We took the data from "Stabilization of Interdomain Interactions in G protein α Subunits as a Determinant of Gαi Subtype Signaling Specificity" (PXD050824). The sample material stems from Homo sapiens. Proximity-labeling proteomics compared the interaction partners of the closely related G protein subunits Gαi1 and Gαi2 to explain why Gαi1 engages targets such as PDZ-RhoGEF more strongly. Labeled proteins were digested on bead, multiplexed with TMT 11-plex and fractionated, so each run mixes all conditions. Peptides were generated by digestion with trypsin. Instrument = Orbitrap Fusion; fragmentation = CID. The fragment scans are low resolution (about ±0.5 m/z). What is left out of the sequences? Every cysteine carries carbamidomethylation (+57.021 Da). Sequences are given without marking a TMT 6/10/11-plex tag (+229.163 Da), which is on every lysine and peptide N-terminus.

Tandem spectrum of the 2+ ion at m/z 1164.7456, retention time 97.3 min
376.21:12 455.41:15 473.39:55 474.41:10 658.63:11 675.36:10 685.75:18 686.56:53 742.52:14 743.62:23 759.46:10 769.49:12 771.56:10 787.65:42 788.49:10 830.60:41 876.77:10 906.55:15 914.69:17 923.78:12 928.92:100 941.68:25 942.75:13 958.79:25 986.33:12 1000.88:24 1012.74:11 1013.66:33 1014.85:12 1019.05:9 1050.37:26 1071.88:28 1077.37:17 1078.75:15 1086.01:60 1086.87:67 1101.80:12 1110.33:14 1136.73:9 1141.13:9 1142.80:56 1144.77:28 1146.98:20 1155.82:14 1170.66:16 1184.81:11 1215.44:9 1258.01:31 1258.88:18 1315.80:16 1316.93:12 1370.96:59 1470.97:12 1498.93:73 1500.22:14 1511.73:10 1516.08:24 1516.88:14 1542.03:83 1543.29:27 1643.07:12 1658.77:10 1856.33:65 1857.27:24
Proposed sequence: VKTPEMIIQKPK 99%
Modified residues: only the fixed ones
Monoisotopic mass: 2327.4786 Da
Intensity explained: 63%
From protein: Neuroblast differentiation-associated protein AHNAK (AHNAK, Q09666)
Precursor neutral mass: 2327.477 Da
Matched peaks: 376.21 = y1; 473.39 = y2; 830.60 = y3; 958.79 = y4; 1071.88 = y5; 1184.81 = y6; 1315.80 = y7; 1542.03 = y9; 771.56 = y9 2+; 1643.07 = y10; 1000.88 = y11 2+; 686.56 = b2; 787.65 = b3; 1013.66 = b5; 1144.77 = b6; 1258.01 = b7; 1370.96 = b8; 1498.93 = b9; 1856.33 = b10; 928.92 = b10 2+; 455.41 = y2-H2O; 941.68 = y4-NH3; 769.49 = b3-H2O; 759.46 = a3; 1470.97 = a9; 658.63 = a2 or y7 2+; 1155.82 = parent-H2O 2+; 474.41 = y2 iso1; 788.49 = b3 iso1; 942.75 = y4-NH3 iso1; 1014.85 = b5 iso1; 1258.88 = b7 iso1; 1316.93 = y7 iso1; 1857.27 = b10 iso1